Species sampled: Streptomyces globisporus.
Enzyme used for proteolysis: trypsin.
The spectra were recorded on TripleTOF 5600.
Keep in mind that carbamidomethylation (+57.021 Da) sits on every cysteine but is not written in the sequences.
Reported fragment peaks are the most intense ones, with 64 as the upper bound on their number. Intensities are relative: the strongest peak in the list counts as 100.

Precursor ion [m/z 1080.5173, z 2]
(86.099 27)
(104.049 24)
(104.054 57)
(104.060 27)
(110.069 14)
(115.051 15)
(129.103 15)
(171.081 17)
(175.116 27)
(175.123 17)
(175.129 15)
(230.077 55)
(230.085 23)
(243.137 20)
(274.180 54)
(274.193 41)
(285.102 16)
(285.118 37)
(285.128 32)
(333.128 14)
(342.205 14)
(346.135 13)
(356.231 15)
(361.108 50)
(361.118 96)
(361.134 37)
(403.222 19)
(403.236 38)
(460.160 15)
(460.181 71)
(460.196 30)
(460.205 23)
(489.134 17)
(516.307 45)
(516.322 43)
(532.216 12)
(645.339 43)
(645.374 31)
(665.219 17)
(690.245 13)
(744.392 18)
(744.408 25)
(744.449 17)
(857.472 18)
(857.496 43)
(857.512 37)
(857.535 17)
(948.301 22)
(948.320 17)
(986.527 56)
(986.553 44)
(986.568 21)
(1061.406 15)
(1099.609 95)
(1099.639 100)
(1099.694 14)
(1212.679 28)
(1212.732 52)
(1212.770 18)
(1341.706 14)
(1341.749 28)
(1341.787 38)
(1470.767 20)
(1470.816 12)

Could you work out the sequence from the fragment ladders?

Converting the precursor at m/z 1080.5173 (2+) to neutral mass gives 2159.020 Da.

y series, C-terminal residue first, counted from water plus a proton (19.018):
y1 175.116: +156.098 = R
y3 403.236: +228.120 = a mass that would fit D + L/I, or E + V
y4 516.307: +113.071 = L/I
y? 857.512: +341.205 = a gap (residues unknown)
y? 986.553: +129.041 = E
y? 1099.639: +113.086 = L/I
y? 1212.732: +113.093 = L/I
y? 1470.816: +258.084 = maybe E + E
Delta mass, final y ion to intact peptide (MH+): 689.21 = a gap (residues unknown)

In the b series, reading runs from the N-terminus and begins at a proton (1.007):
b? 115.051: +114.044 = maybe N, or G + G
b? 230.077: +115.026 = D
b? 361.118: +131.041 = M
b? 460.181: +99.063 = V
b? 690.245: +230.064 = maybe D + D
b? 948.320: +258.075 = maybe E + E
b? 1061.406: +113.086 = L/I

The steps fix [114.044 Da]DMV[230.064 Da][258.075 Da]LLE[341.205 Da]L[228.120 Da]R, where a mass stands for residues that they leave open. L stands for leucine or isoleucine, which have the same mass.

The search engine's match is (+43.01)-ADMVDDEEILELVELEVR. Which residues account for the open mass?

Gap 114.044 -> (+43.01)-A (114.043)
Gap 230.064 -> DD (230.054)
Gap 258.075 -> EE (258.085)
Gap 341.205 -> LVE (341.195)
Gap 228.120 -> EV (228.111)
Its calculated mass is 2159.030 Da, and the precursor gives 2159.020.

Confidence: 90%
Ion assignments:
imm L/I: 86.099
imm M: 104.054
b1: 115.051
y1: 175.116
b2: 230.077
a3: 333.128
internal ELV: 342.205
b3: 361.118
y3: 403.236
b4: 460.181
y4: 516.307
b6: 690.245
y7: 857.512
b8: 948.320
y8: 986.553
b9: 1061.406
y9: 1099.639
y10: 1212.732
y11: 1341.749
y12: 1470.816